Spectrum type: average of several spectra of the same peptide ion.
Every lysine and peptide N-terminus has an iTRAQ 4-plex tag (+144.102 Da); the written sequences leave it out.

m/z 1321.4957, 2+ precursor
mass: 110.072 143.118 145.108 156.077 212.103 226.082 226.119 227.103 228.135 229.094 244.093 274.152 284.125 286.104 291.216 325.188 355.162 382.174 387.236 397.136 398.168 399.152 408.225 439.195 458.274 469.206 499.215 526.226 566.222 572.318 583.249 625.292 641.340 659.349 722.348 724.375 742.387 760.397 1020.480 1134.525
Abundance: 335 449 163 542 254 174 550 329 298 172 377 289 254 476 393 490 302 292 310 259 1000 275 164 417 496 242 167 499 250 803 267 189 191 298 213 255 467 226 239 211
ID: ELANSTMENFNENDDENEES(ph)S (confidence 85%); else anything else (confidence 15%)
Molecular formula: C98[13C]3H153N27[15N]O51PS
Intensity explained: 27%
Backbone bonds with an ion: 8 of 20
Peaks accounted for: 274.152 b1 +E | 387.236 b2 +L | 458.274 b3 +A | 572.318 b4 +N | 659.349 b5 +S | 760.397 b6 +T | 1020.480 b8 +ME | 1134.525 b9 +N | 641.340 b5-18 | 742.387 b6-18 | 145.108 cleaved tag

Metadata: Sampled organism(s): Plasmodium falciparum. Precursors were fragmented using HCD.